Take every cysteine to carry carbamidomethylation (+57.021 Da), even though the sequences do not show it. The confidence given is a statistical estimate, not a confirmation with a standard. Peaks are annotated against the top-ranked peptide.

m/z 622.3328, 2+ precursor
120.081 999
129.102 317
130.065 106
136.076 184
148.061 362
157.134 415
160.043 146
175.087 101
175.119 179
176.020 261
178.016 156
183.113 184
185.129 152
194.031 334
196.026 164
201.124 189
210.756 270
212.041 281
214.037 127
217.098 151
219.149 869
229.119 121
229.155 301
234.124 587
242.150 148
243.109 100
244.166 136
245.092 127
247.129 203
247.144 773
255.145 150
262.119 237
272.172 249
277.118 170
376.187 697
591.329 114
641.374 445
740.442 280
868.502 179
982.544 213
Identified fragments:
| m/z | ion |
|---|---|
| 120.081 | imm. F |
| 234.124 | a2 |
| 641.374 | y6 |
| 740.442 | y7 |
| 272.172 | y2 |
| 262.119 | b2 |
| 982.544 | y10 |
| 868.502 | y9 |
| 175.119 | y1 |
| 255.145 | y2-NH3 |
| 245.092 | b2-NH3 |
| 243.109 | int(NGA) |
First choice: NFNGAVGVNVPR
Match probability: 0.99
Alternatives: none close
Bonds covered: 6 of 11
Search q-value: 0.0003

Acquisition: organism=Macrostomum lignano. The sample: strain: DV1. The peptides result from digestion with trypsin. Instrument and fragmentation method: Q Exactive, HCD.